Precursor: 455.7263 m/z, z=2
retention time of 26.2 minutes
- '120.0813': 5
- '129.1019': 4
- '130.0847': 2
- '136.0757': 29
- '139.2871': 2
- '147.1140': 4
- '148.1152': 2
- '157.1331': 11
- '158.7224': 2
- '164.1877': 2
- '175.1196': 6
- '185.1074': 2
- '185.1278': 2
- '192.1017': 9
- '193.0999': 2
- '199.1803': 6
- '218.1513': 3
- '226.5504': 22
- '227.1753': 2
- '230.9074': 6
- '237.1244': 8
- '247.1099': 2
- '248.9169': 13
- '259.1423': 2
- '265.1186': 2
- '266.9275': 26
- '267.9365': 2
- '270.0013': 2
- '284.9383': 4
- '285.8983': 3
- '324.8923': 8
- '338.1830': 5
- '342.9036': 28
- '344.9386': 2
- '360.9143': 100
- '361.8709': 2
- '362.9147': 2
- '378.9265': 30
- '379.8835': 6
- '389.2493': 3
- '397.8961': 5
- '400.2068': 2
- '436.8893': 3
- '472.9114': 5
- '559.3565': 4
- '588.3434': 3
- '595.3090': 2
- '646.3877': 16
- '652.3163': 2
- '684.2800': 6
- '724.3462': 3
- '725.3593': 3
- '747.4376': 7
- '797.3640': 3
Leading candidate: ILC(cam)ADYR, highly likely, 90%
PTMs: carbamidomethylation on C3 | Calculated mass: 909.4378 Da | Precursor mass error: +0.2 ppm | Matched intensity: 13% | Cleavages seen: 4 of 6 | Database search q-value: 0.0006 | Stretches of unproven order: C3-D5
Ions assigned: 175.1196 y1, 338.1830 y2, 684.2800 y5, 797.3640 y6, 227.1753 b2, 199.1803 a2, 136.0757 imm. Y

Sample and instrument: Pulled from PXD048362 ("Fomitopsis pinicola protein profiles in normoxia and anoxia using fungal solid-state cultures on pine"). Organism(s): Fomitopsis pinicola. Digested with trypsin. These spectra were measured on Orbitrap Exploris 480.